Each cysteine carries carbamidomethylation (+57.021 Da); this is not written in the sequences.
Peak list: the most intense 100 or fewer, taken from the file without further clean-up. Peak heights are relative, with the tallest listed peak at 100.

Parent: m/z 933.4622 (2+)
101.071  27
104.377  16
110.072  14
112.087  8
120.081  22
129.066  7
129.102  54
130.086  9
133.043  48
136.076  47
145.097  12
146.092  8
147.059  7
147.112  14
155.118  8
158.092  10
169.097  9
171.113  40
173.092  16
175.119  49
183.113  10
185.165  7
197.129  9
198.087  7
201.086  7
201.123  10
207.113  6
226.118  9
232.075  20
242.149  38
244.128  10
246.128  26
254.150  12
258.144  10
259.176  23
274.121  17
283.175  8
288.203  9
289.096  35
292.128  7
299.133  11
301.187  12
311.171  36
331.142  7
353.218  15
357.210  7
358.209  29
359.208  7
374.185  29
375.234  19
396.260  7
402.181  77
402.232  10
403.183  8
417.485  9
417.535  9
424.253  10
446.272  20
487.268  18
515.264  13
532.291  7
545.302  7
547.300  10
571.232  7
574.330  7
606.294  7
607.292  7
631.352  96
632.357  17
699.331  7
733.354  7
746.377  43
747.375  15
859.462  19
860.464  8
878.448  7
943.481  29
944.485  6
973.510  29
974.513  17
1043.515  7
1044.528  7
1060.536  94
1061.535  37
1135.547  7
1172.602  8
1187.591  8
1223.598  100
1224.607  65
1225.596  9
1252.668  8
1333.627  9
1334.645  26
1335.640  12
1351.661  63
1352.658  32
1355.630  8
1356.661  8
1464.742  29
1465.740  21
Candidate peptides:
  LGACLQYSNIDGQASLR [99%]
Chemical formula: C78H128N24O27S | Theoretical neutral mass: 1864.9101 Da | Mass error: -0.2 ppm | Bond coverage: 15 of 16 | Species: Bordetella bronchiseptica | Order not shown by the fragments: L1-G2
Labelled peaks: imm. Q (101.071) | imm. R-NH3 (112.087) | internal GA (129.066) | imm. C(cam) (133.043) | imm. Y (136.076) | y(1)-NH3 (158.092) | b(2) (171.113) | y(1) (175.119) | internal SL-H2O (183.113) | internal SL (201.123) | internal AC (232.075) | b(3) (242.149) | internal CL-CO (246.128) | internal CL (274.121) | y(2) (288.203) | internal GAC (289.096) | internal QY (292.128) | y(3)-NH3 (358.209) | a(4) (374.185) | y(3) (375.234) | b(4) (402.181) | b(4) M+1 (403.183) | y(4) (446.272) | a(5) (487.268) | b(5) (515.264) | y(5) (574.330) | y(6) (631.352) | y(6) M+1 (632.357) | y(7) (746.377) | y(7) M+1 (747.375) | y(8) (859.462) | y(8) M+1 (860.464) | y(9) (973.510) | y(9) M+1 (974.513) | y(10)-NH3 (1043.515) | y(10) (1060.536) | y(10) M+1 (1061.535) | y(11) (1223.598) | y(11) M+1 (1224.607) | y(12) (1351.661) | y(12) M+1 (1352.658) | y(13) (1464.742) | y(13) M+1 (1465.740)

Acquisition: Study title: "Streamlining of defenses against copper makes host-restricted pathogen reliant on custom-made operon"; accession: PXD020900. Source organism: Bordetella bronchiseptica. Experimental condition: material: cells; medium: Stainer-Scholte medium. Enzymatic digestion was performed using trypsin. Acquisition instrument: Q Exactive.